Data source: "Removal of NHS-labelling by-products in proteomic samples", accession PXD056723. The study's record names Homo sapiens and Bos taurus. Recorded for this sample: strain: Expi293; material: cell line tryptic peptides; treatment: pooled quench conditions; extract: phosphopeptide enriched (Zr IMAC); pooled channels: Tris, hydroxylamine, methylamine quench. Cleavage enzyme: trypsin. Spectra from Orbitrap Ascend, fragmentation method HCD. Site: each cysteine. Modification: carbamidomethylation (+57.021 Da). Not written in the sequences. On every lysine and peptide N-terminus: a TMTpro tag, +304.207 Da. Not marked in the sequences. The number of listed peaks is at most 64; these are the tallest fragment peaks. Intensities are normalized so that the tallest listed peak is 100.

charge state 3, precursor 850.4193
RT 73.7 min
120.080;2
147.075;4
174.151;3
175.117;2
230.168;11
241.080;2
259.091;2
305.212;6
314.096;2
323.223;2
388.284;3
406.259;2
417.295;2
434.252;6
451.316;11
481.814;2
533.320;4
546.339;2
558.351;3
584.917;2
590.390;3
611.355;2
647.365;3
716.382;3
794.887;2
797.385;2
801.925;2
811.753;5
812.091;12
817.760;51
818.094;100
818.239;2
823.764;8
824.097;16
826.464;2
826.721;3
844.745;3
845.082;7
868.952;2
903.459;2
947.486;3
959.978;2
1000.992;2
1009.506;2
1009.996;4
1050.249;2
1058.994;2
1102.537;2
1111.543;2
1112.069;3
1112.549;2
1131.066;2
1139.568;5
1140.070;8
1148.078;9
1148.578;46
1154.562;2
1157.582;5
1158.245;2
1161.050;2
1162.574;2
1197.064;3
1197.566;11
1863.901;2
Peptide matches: {"EVNS(ph)QEEEEEELLRK": 0.99}
PTMs: phosphorylation on S4; Molecular formula: C92[13C]14H176N23[15N]4O42P; Theoretical neutral mass: 2548.2555 Da; Backbone bonds with an ion: 7 of 14; Source protein: BRCA1-A complex subunit RAP80 (UIMC1, Q96RL1); Species: Homo sapiens; Order not fixed by the main ion series: S4-E9, L12-R14
Peaks accounted for: y1 = 451.32, y4^2+ = 417.30, y5^2+ = 481.81, y6^2+ = 546.34, b1 = 434.25, b2 = 533.32, b3 = 647.37, y2-17 = 590.39, y13-98^2+ = 959.98, y14-98^2+ = 1009.51, b4-98 = 716.38, a1 = 406.26, prec-98^3+ = 817.76, prec-17^3+ = 844.75, tag ion = 305.21, prec-98^3+ isotope = 818.09, prec-17^3+ isotope = 845.08